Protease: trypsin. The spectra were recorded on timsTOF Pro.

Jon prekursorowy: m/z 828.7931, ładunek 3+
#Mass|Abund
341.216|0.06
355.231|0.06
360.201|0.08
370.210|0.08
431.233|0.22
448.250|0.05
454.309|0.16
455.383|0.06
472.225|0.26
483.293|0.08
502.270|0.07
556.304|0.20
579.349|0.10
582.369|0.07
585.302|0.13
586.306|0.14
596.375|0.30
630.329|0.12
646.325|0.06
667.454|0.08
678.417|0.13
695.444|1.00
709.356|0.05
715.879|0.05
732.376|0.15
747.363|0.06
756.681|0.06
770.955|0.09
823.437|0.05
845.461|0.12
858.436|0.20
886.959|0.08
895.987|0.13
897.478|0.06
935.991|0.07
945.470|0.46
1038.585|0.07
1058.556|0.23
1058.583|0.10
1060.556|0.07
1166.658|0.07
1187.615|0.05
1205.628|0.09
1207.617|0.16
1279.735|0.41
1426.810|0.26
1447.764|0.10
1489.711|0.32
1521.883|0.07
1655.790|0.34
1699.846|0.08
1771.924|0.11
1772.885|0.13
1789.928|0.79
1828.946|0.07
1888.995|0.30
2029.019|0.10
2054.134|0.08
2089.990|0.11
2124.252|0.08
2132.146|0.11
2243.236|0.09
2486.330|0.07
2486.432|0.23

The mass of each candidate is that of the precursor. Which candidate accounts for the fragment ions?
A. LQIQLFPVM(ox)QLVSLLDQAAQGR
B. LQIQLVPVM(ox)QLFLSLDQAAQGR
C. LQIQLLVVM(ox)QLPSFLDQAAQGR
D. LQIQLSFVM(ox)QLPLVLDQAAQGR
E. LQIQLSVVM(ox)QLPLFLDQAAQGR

Answer: B
Matched fragment ions of the b and y series: 13 for A, 20 for B, 12 for C, 11 for D and 11 for E.

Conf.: confident, 99%
Fragment assignments: b6 (695.444); y16 (1789.928); y9 (945.470); b11 (1279.735); b5 (596.375); y17 (1888.995); b12 (1426.810); internal-PVM(ox)Q (472.225); y10 (1058.556); y4 (431.233); y8 (858.436); internal-PVM(ox)QLF (732.376); y16-NH3 (1772.885); internal-PVM(ox)QL (585.302); b6-NH3 (678.417); y6 (630.329); y16-H2O (1771.924); b5-NH3 (579.349); y11 (1205.628); y20 (2243.236); b4 (483.293); a6 (667.454); b18 (2054.134); y3 (360.201); internal-QIQ (370.210); y16-NH3++ (886.959); y17-H2O++ (935.991); b9 (1038.585); y5 (502.270); b10 (1166.658); b13-H2O (1521.883); b3 (355.231); internal-QLV (341.216); y11-H2O (1187.615)